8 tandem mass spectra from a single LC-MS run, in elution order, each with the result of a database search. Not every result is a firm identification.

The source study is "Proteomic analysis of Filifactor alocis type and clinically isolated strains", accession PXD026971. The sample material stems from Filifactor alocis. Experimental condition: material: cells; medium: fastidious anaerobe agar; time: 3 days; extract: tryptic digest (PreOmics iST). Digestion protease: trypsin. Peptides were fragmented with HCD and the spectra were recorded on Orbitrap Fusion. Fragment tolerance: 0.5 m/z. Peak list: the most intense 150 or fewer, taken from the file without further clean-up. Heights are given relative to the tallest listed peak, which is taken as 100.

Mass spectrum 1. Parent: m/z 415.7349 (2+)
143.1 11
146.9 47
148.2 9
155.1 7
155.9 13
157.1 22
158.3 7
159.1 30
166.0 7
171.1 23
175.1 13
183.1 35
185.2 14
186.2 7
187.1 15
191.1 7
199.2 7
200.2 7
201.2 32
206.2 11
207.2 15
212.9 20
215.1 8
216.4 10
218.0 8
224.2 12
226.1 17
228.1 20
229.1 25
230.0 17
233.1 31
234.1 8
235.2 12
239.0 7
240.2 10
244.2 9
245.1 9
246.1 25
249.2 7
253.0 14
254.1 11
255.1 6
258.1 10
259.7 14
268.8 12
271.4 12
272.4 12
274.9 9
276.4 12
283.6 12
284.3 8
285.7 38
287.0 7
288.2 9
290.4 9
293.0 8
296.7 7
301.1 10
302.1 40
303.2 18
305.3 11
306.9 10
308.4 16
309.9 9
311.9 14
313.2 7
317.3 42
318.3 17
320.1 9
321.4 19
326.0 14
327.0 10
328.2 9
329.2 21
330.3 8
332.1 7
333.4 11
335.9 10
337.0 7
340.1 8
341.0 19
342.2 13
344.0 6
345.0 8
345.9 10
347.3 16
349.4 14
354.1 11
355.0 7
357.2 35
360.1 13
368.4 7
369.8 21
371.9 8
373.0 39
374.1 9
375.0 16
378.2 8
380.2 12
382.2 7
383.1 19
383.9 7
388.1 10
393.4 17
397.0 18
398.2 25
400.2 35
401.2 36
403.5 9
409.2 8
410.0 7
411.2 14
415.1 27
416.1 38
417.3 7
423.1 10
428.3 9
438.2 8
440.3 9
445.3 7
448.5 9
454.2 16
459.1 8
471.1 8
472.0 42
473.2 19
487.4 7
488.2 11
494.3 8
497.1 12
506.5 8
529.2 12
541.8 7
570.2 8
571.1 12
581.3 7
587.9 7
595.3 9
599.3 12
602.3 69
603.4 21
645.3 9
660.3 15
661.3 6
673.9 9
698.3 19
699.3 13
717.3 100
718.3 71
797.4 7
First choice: IDGEVAVK (55%) or something unlisted (45%)
Labelled peaks: 146.9 y1 | 201.2 a2 | 229.1 b2 | 246.1 y2 | 258.1 a3 | 302.1 y6^2 | 317.3 y3 | 602.3 y6 | 603.4 y6 M+1 | 717.3 y7

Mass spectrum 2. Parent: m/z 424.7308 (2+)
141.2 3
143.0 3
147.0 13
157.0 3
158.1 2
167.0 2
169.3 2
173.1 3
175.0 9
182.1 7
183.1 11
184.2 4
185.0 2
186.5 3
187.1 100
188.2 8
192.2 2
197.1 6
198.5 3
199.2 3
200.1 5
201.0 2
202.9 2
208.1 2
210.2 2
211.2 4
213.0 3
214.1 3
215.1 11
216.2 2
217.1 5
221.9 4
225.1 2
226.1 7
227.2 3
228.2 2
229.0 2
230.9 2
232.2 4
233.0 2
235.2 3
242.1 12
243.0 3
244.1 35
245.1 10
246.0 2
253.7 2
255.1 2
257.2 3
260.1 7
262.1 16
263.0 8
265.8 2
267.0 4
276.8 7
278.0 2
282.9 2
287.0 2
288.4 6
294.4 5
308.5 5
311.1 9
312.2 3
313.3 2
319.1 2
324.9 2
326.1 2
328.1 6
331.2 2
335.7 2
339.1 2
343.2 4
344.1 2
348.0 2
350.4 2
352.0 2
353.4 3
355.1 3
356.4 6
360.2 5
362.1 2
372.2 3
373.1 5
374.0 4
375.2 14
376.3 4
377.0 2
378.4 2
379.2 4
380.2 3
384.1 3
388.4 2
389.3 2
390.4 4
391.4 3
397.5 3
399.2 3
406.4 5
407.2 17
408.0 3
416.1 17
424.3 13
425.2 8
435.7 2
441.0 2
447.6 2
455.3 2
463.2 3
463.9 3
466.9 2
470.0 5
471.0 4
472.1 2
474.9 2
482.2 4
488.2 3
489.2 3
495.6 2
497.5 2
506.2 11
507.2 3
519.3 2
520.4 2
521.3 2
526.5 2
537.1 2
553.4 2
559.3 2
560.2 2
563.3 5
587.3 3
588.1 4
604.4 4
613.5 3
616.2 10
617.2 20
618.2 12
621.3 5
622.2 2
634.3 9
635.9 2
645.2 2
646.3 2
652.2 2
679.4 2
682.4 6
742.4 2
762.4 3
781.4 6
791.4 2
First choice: TLQMLDK (95%)
Labelled peaks: 147.0 y1 | 187.1 a2 | 197.1 b2-18 | 215.1 b2 | 244.1 y2-18 | 262.1 y2 | 326.1 b3-17 | 343.2 b3 | 375.2 y3 | 376.3 y3 M+1 | 488.2 y4-18 | 506.2 y4 | 507.2 y4 M+1 | 587.3 b5 | 616.2 y5-18 | 617.2 y5-17 | 634.3 y5

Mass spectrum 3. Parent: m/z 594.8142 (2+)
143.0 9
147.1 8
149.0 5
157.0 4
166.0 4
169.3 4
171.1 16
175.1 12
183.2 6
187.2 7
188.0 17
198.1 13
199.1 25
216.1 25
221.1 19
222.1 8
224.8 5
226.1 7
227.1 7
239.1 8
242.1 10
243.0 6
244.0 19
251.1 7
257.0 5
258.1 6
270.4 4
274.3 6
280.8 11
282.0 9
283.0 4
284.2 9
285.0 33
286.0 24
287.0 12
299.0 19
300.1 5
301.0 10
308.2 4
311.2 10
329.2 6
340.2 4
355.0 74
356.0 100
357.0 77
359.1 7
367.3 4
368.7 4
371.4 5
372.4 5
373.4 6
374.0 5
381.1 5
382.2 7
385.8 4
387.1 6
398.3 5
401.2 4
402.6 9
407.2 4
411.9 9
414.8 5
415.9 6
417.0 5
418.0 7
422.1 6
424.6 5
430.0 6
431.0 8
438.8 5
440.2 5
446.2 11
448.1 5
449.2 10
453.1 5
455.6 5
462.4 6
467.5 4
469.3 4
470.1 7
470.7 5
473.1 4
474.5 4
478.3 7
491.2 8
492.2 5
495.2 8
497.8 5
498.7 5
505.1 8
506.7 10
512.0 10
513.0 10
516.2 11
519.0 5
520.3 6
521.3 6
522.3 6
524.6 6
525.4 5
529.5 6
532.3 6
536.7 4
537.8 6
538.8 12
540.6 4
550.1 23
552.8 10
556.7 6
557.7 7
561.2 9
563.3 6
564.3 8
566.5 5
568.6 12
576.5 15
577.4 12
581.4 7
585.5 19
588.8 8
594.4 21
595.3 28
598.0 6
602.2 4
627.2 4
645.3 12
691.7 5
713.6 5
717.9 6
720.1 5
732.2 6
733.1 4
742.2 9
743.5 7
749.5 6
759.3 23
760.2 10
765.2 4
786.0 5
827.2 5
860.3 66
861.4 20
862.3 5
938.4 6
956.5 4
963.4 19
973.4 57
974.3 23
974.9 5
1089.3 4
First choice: NTLTNEELVR (99%)
Labelled peaks: 175.1 y1 | 188.0 a2 | 198.1 b2-18 | 199.1 b2-17 | 216.1 b2 | 301.0 a3 | 311.2 b3-18 | 329.2 b3 | 387.1 y3 | 516.2 y4 | 645.3 y5 | 742.2 y6-17 | 759.3 y6 | 760.2 y6 M+1 | 860.3 y7 | 861.4 y7 M+1 | 973.4 y8 | 974.3 y8 M+1

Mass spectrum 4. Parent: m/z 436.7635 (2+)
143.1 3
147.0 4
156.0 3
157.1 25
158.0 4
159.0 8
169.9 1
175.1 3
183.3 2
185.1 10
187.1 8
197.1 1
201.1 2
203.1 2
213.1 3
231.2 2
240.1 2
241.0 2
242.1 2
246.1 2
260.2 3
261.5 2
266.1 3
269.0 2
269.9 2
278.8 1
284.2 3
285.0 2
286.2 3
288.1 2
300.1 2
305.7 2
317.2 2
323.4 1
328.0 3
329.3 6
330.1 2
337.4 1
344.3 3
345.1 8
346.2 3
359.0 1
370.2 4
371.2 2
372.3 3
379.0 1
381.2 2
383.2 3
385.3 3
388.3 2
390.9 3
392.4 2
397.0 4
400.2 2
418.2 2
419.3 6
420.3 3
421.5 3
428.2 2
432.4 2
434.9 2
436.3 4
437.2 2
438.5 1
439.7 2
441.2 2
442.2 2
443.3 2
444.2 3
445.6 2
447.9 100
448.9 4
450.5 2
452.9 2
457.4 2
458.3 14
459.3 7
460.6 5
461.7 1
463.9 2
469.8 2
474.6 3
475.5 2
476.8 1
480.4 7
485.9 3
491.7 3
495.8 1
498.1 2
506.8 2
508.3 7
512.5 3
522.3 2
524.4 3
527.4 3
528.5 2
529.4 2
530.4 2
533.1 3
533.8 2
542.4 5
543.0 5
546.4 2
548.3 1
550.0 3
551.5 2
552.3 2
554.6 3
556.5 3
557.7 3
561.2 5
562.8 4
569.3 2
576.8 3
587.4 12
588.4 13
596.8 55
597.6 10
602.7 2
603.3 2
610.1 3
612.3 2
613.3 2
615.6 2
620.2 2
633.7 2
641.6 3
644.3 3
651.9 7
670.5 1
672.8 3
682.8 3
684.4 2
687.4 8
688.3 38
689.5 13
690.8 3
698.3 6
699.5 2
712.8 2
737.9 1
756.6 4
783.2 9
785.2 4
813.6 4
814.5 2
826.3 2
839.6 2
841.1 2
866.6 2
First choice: ALTELGIR (55%) or something unlisted (45%)
Labelled peaks: 157.1 y1-18 or a2 | 175.1 y1 | 185.1 b2 | 286.2 b3 | 345.1 y3 | 458.3 y4 | 587.4 y5 | 688.3 y6 | 689.5 y6 M+1 | 698.3 b7

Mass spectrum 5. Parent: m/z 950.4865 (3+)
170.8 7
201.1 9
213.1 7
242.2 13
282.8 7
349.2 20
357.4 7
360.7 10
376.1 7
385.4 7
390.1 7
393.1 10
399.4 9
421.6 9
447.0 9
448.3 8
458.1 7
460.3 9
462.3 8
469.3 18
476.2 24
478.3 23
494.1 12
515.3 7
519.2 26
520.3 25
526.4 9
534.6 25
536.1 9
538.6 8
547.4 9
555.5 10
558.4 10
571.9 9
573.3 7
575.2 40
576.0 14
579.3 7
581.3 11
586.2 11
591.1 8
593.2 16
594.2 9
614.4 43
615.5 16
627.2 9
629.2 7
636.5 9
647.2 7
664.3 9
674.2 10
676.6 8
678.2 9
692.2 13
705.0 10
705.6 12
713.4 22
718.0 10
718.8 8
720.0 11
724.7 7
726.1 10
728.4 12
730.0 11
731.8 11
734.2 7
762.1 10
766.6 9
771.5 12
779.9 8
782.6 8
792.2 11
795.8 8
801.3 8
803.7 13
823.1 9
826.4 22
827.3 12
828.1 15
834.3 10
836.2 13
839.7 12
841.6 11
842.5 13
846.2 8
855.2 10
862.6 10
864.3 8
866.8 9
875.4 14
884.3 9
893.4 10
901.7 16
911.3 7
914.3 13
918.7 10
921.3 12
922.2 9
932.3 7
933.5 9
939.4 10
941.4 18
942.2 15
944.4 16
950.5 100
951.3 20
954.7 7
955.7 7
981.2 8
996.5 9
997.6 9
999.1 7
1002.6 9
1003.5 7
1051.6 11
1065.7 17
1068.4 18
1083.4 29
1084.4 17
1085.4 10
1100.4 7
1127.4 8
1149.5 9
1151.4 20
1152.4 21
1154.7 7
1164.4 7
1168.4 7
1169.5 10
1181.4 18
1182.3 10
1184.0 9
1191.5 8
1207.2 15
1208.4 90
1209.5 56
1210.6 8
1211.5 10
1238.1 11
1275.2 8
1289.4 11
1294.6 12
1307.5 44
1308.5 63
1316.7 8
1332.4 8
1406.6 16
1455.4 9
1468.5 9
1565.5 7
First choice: IM(+15.99)NNHTNNILLDGDNASGLIVGPEALK (98%)
Labelled peaks: 460.3 y4 | 478.3 b8^2 | 614.4 y6 | 615.5 y6 M+1 | 692.2 y14^2 | 713.4 y7 | 734.2 b13^2 | 826.4 y8 | 827.3 y8 M+1 | 955.7 b18^2 | 996.5 y10 | 1068.4 b9 | 1083.4 y11 | 1084.4 y11 M+1 | 1154.7 y12 | 1181.4 b10 or y23^2 | 1238.1 y24^2 | 1294.6 b11

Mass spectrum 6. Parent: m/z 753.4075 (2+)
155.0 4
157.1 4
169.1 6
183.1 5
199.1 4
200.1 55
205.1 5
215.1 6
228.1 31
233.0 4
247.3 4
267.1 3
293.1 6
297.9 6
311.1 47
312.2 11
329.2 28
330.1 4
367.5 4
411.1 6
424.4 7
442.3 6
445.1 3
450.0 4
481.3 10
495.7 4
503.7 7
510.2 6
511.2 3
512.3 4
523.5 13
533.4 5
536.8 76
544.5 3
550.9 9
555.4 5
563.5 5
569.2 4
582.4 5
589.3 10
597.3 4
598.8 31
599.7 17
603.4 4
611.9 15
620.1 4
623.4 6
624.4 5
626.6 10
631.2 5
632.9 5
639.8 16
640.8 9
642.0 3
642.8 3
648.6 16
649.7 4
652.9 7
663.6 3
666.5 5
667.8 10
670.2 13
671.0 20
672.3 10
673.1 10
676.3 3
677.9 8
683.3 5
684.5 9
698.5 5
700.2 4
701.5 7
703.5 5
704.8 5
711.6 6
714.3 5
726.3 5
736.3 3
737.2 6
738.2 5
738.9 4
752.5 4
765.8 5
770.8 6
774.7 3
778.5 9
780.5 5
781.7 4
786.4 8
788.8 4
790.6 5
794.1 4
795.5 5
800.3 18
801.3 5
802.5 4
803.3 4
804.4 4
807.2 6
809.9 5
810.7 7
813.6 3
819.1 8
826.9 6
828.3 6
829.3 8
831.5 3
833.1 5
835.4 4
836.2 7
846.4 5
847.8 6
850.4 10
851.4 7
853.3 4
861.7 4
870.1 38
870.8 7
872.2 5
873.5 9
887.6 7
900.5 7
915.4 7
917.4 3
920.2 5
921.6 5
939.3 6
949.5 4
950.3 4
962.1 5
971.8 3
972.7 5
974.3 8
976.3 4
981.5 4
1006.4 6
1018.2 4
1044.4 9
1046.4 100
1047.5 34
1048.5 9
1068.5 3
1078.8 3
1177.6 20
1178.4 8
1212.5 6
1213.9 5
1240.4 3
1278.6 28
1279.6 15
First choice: NITMPVLNIYAEK (70%) or something unlisted (30%)
Labelled peaks: 200.1 a2 | 228.1 b2 | 311.1 b3-18 | 329.2 b3 | 510.2 y4 | 589.3 y10^2 | 623.4 y5 | 639.8 y11^2 | 850.4 y7 | 851.4 y7 M+1 | 949.5 y8 | 1046.4 y9 | 1047.5 y9 M+1 | 1177.6 y10 | 1178.4 y10 M+1 | 1212.5 b11-18 | 1278.6 y11 | 1279.6 y11 M+1

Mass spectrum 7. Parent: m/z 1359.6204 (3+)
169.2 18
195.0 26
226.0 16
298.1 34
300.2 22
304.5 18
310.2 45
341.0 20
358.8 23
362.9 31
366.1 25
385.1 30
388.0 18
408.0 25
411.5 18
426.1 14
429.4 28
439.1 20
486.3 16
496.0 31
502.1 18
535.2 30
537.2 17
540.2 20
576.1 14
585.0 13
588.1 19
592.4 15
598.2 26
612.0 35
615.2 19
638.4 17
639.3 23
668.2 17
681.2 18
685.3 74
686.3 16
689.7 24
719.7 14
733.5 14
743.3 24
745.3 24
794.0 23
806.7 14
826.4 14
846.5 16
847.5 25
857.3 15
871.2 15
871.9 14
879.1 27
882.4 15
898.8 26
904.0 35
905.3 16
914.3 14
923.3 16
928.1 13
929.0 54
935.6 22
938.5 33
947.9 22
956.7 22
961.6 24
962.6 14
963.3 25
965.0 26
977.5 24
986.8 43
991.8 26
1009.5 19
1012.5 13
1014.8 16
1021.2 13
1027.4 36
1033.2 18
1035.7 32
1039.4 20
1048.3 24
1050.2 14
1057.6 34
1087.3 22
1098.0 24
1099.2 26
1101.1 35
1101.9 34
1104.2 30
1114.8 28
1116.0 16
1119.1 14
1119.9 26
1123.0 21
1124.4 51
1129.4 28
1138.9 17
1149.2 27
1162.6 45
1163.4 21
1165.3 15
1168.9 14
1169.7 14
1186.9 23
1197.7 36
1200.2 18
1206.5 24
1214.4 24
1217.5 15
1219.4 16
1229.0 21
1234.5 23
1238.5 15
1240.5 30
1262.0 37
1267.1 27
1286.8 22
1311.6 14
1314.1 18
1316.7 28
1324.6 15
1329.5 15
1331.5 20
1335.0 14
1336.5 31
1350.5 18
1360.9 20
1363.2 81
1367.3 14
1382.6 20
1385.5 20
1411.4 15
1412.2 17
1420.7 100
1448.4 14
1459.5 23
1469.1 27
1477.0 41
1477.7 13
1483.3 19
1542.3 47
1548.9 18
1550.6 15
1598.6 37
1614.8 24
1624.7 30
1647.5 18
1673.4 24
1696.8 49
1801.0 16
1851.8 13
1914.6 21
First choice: no peptide assigned

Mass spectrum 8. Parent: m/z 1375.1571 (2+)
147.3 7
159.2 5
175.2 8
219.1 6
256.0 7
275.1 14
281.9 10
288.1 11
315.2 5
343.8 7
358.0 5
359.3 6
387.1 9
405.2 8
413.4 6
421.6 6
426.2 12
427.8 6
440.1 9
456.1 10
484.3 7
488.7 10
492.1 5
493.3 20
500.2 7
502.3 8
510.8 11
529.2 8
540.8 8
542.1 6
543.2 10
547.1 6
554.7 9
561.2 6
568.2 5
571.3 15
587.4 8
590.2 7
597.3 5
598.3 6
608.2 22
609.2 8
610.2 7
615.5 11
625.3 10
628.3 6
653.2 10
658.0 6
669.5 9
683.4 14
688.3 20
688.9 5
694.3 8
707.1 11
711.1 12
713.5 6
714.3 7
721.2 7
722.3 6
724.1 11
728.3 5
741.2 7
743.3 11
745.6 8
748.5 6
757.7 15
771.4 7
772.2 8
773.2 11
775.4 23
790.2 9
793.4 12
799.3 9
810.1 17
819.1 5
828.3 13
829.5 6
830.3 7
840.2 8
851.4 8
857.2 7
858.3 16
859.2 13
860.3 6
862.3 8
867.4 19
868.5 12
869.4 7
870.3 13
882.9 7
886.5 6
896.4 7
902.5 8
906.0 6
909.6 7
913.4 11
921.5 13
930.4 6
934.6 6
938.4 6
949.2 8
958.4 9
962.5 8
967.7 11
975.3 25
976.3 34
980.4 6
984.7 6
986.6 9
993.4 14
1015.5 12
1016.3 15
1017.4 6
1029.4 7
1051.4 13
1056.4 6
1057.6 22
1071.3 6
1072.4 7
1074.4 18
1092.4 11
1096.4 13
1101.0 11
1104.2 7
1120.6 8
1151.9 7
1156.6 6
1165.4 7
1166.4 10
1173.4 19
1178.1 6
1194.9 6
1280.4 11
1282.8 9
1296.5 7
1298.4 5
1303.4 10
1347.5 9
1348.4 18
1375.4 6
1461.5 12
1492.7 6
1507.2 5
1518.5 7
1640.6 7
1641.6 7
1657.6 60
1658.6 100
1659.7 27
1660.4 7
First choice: VSLSADDGTFVPVNSSSAFFIDSMGAK (99%)
Labelled peaks: 159.2 a2 | 275.1 y3 | 387.1 b4 | 493.3 y5 | 590.2 y6-18 | 608.2 y6 | 609.2 y6 M+1 | 688.3 b7 | 721.2 y7 | 828.3 b9-18 | 851.4 y8-17 | 975.3 b10-18 | 993.4 b10 | 1015.5 y9 | 1074.4 b11-18 | 1092.4 b11 | 1173.4 y11 | 1347.5 y13 | 1461.5 y14 | 1640.6 y16-17 | 1641.6 y16-17 M+1 | 1657.6 y16